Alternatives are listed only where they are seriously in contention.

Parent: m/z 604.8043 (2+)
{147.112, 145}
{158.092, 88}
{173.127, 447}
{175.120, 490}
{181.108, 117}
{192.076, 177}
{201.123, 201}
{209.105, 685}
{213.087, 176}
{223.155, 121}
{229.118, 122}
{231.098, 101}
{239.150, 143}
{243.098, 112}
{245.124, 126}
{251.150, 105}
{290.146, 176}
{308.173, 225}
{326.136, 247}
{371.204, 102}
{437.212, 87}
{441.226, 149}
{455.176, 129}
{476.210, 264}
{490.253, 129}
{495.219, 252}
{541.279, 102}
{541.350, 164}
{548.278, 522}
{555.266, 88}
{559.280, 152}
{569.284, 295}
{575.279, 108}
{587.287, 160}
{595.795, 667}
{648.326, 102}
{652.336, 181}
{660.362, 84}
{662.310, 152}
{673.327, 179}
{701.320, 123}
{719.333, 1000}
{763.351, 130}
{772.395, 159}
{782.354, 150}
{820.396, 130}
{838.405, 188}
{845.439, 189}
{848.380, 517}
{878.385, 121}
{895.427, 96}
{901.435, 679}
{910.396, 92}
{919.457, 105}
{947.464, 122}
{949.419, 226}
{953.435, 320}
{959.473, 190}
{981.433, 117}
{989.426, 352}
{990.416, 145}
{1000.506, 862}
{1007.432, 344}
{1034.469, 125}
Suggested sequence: VRDGEGSFVSR
Est. probability: 99%
Mods: none; Calculated mass: 1207.5945 Da; Precursor mass error: -0.4 ppm; Matched intensity: 23%; Precursor neutral mass: 1207.594 Da; Order not shown by the fragments: G4-E5, G6-S7
Assigned peaks:
595.795	prec-18(2+)
848.380	b(8)
175.120	y(1)
953.435	y(9)
838.405	y(8)
652.336	y(6)
239.150	b(2)-17
820.396	y(8)-18
245.124	y(2)-17
701.320	b(7)
947.464	b(9)
919.457	a(9)
371.204	b(3)
555.266	y(10)(2+)
158.092	y(1)-17
Another precursor seems to contribute: AHVEVNPESAR (2+, m/z 604.80): b(2) 209.105, b(3) 308.173, b(4) 437.212, y(5) 559.280, y(6) 673.327, y(7) 772.395, y(8) 901.435, y(9) 1000.506

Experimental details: The specimen is from Arabidopsis thaliana. Experimental condition: material: cell suspension culture; extract: GSrhino affinity purification, on-bead digest. Digestion of the proteins employed trypsin. Source instrument: Q Exactive.